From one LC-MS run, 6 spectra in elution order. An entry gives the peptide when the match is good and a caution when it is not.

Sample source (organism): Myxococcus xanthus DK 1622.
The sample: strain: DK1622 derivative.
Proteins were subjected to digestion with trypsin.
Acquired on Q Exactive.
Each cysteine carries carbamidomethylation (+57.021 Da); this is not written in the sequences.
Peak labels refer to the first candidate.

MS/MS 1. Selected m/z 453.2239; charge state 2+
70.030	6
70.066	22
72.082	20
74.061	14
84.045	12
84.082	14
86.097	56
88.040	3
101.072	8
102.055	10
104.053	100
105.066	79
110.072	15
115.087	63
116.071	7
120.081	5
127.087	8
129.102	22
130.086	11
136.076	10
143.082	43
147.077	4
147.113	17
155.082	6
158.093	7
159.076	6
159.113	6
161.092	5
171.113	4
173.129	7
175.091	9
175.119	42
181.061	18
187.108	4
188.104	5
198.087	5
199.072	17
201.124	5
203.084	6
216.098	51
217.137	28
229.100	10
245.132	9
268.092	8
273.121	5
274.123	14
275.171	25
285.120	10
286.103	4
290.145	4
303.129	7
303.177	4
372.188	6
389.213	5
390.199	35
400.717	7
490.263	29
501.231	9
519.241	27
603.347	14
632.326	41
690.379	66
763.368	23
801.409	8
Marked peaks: -
Interpretation: unknown

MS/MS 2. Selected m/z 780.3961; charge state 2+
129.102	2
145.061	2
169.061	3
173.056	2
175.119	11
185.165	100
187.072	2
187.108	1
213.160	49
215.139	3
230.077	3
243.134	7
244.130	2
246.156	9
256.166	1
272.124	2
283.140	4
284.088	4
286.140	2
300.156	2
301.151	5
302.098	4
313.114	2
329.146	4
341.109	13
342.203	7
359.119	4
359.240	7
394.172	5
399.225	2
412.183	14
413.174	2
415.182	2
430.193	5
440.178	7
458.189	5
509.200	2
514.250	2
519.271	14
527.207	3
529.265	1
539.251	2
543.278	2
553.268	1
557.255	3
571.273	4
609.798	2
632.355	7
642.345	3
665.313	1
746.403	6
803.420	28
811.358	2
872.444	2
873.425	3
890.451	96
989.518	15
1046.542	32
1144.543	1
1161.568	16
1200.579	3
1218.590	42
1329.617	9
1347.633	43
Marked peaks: -
Interpretation: no confident match

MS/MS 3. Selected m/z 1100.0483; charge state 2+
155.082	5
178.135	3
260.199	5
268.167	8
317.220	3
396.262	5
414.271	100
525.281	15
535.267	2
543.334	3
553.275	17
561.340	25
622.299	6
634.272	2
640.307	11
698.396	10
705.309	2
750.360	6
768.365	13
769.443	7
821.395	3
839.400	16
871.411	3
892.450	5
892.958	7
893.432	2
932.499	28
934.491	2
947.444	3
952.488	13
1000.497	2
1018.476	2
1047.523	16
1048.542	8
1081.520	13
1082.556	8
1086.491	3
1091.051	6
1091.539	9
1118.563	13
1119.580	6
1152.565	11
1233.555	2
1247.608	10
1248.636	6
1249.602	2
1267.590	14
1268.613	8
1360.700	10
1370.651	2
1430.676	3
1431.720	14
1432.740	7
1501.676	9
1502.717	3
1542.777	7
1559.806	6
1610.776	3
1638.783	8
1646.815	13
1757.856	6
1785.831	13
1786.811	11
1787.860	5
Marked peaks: -
Interpretation: unassigned

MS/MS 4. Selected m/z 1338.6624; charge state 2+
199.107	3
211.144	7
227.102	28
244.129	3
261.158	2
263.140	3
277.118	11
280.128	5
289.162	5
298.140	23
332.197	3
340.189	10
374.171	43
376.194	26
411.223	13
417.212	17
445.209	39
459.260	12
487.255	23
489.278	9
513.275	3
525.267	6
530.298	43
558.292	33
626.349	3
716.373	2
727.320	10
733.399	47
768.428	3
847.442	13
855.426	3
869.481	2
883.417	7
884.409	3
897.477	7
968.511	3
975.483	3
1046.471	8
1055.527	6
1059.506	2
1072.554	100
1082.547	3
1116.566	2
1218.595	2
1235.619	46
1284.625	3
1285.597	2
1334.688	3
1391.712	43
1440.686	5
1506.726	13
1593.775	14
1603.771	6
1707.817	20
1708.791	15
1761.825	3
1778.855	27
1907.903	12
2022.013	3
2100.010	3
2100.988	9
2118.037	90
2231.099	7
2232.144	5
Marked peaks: -
Interpretation: not identified

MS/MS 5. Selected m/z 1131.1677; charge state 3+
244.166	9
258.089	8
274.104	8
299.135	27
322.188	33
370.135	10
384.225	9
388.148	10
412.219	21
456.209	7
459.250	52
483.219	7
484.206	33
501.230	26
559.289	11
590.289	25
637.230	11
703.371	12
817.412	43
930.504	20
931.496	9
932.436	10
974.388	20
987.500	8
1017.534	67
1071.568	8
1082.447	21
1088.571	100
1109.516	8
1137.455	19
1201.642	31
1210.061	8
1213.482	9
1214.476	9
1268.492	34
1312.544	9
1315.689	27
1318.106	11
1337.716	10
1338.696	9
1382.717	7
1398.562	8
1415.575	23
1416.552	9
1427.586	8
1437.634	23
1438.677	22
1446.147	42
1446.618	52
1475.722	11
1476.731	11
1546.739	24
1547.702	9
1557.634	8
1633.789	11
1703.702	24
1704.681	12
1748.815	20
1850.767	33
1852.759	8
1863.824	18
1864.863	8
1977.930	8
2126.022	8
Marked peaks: -
Interpretation: no confident match

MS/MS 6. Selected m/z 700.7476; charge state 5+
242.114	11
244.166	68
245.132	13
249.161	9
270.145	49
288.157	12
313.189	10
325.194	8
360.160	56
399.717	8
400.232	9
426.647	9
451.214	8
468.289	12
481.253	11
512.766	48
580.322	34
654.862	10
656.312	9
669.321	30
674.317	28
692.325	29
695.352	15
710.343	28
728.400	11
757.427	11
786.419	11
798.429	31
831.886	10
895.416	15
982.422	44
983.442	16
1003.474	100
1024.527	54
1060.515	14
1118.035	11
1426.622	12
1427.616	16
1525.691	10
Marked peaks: -
Interpretation: not identified